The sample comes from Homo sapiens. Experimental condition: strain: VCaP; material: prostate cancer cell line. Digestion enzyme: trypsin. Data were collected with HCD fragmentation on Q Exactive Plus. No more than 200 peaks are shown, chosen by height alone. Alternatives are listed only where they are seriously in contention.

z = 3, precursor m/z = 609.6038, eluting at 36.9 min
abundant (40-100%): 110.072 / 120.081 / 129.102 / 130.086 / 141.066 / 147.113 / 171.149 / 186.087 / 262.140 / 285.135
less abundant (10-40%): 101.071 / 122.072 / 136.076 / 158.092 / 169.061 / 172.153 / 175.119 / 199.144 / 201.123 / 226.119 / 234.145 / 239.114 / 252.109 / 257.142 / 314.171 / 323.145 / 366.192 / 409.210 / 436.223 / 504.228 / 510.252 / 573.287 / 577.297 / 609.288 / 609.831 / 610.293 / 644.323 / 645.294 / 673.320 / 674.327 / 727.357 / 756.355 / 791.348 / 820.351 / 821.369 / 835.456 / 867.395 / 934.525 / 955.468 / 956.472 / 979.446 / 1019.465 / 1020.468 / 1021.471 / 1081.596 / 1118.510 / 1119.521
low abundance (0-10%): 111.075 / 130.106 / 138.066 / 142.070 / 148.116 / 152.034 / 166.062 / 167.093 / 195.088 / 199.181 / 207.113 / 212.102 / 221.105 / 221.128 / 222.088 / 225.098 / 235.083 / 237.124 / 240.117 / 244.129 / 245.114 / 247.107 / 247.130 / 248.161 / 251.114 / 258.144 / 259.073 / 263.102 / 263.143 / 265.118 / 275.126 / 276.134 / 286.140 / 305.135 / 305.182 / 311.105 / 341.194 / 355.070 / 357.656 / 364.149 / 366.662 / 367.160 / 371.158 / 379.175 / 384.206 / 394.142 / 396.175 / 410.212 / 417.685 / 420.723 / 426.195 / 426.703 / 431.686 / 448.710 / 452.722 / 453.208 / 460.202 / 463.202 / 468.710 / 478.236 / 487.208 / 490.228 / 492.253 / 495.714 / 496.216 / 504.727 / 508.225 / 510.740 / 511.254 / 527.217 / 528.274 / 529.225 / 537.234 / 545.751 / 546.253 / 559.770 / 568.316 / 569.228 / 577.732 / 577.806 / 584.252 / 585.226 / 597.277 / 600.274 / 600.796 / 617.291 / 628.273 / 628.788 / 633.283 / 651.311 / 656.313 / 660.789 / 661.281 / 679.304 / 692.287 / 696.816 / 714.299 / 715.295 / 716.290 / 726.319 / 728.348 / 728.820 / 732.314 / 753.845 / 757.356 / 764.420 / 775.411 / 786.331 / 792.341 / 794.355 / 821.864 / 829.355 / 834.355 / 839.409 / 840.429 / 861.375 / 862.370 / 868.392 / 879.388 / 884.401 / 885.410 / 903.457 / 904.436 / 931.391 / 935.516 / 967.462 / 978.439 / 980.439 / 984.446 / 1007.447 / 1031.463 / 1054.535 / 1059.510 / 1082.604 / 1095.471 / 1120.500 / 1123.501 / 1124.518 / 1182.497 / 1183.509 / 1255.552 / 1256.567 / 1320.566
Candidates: {"ANANHHSFQM[Oxidation]YTFDK": "99%"}
Chemical formula: C80H111N23O25S; Calculated mass: 1825.7842 Da; Intensity explained: 44%; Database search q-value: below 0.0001; Protein match: Guanine nucleotide exchange factor VAV2 (VAV2, P52735); Residues: 519-533; Taxon: Homo sapiens; Precursor neutral mass: 1825.790 Da; Stretches of unproven order: A1-N2, A3-N4
Peak annotations: y1 at 147.11, y2 at 262.14, y3 at 409.21, y4 at 510.25, y5 at 673.32, y6 at 820.35, y8 at 1095.47, y9 at 1182.50, y11++ at 728.82, y13++ at 821.37, b2 at 186.09, b5 at 508.23, b6 at 645.29, b6++ at 323.15, b7 at 732.31, b7++ at 366.66, b8 at 879.39, b9 at 1007.45, b9++ at 504.23, b10++ at 577.73, y1-H2O at 129.10, y1-NH3 at 130.09, y2-H2O at 244.13, y2-NH3 at 245.11, y4-H2O at 492.25, y6-CH4SO at 756.36, y7-NH3 at 931.39, y9-CH4SO at 1118.51, y11-CH4SO++ at 696.82, b2-NH3 at 169.06, b3-H2O at 239.11, b7-H2O at 714.30, b7-NH3 at 715.30, b7-H2O++ at 357.66, b8-H2O at 861.38, b8-NH3++ at 431.69, b9-NH3++ at 495.71, b10-NH3++ at 569.23, a2 at 158.09, a6 at 617.29, a9 at 979.45, internal TFD at 364.15, internal ANHH at 460.20, internal YTFD at 527.22, Imm-Q at 101.07, Imm-H at 110.07, Imm-F at 120.08, Imm-Y at 136.08, Imm-H iso1 at 111.08, y1-H2O iso1 at 130.11, y1 iso1 at 148.12, b3-H2O iso1 at 240.12, y2 iso1 at 263.14, y3 iso1 at 410.21, b9-NH3++ iso1 at 496.22, b9++ iso1 at 504.73, y4 iso1 at 511.25, y5 iso1 at 674.33, y6-CH4SO iso1 at 757.36, y13++ iso1 at 821.86, y9-CH4SO iso1 at 1119.52, y9 iso1 at 1183.51
Likely also present: VVDLM[Oxidation]AHMASK, charge 2, m/z 609.31; its peaks: b2 at 199.14, y2 at 234.15, y3 at 305.18, b3 at 314.17, y4 at 436.22, y6 at 644.32, y8 at 904.44, y9 at 1019.47